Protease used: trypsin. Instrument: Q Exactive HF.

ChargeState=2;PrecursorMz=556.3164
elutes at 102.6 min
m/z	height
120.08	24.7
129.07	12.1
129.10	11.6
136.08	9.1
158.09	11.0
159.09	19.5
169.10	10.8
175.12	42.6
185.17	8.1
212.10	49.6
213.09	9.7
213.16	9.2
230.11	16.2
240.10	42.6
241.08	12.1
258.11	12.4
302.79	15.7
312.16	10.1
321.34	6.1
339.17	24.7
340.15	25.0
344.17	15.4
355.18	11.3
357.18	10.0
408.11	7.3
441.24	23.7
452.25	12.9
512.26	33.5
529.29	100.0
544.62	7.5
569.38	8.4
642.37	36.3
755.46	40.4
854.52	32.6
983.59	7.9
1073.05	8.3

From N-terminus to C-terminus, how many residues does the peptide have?
Peptide length = 9 residues.

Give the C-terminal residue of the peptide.
Arginine, i.e. R.

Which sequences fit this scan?
QEVLLPAWR
Reliability: firm, 99%

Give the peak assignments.
y1-NH3 = 158.09, imm(W) = 159.09, internal PA = 169.10, y1 = 175.12, internal VL-CO = 185.17, internal VL = 213.16, a2 = 230.11, b2-H2O = 240.10, b2-NH3 = 241.08, b2 = 258.11, b3-H2O = 339.17, b3-NH3 = 340.15, y2-NH3 = 344.17, internal PAW = 355.18, b3 = 357.18, b4-H2O = 452.25, y4-NH3 = 512.26, y4 = 529.29, y5 = 642.37, y6 = 755.46, y7 = 854.52

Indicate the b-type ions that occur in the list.
b2 and b3.

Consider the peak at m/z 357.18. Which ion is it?
At m/z 357.18 the ion is b3, which denotes the first 3 residues (QEV), charge 1+.